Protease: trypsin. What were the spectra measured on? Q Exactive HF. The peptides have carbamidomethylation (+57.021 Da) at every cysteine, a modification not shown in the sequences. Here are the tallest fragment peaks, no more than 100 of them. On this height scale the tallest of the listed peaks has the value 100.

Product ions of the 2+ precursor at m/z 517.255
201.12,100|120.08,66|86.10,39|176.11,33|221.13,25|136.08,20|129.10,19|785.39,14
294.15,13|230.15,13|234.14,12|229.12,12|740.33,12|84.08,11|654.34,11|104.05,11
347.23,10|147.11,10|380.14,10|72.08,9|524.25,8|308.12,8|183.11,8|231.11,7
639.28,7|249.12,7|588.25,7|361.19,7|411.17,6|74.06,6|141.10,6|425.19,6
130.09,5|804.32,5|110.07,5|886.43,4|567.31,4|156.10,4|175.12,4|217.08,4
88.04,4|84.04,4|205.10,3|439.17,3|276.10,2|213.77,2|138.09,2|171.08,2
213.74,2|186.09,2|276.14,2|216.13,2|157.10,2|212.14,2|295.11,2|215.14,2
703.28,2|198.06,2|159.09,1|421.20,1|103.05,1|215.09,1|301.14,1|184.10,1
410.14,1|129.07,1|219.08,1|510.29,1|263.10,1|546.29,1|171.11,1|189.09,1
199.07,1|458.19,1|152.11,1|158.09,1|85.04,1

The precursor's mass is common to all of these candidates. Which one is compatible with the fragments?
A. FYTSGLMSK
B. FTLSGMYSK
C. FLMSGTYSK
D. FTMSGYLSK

Answer: D
Per candidate, the matched b and y ions number 3 for A, 5 for B, 3 for C and 9 for D.

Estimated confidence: very strong
Assignments: 74.06 [Imm-T], 84.08 [Imm-K-NH3], 86.10 [Imm-L/I], 104.05 [Imm-M], 120.08 [Imm-F], 129.10 [y1-H2O], 130.09 [y1-NH3], 136.08 [Imm-Y], 147.11 [y1], 216.13 [y2-H2O], 221.13 [a2], 231.11 [b2-H2O], 234.14 [y2], 249.12 [b2], 308.12 [internal SGY], 347.23 [y3], 439.17 [internal MSGY], 510.29 [y4], 567.31 [y5], 654.34 [y6], 785.39 [y7], 886.43 [y8]
Probable co-eluting peptide: DLTDYMM(ox)K, charge 2, m/z 516.72; its peaks: 229.12 [b2], 294.15 [y2], 425.19 [y3], 588.25 [y4], 703.28 [y5], 804.32 [y6]